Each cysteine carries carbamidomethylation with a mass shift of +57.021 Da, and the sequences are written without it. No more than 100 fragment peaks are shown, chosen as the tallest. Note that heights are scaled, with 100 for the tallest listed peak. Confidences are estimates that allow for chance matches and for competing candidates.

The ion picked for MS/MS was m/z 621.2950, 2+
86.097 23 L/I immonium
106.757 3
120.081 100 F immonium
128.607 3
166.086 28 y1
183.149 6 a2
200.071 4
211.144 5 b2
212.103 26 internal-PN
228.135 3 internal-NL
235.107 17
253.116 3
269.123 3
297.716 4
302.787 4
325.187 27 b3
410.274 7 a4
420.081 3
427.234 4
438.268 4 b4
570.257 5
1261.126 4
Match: LPNLFDFNDF
Match confidence: 0.70

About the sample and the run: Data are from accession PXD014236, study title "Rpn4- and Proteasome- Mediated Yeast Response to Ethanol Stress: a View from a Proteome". The sample under study is from Saccharomyces cerevisiae. Experimental condition: medium: YPD. Protein digestion was performed with trypsin. The instrument used was Q Exactive HF.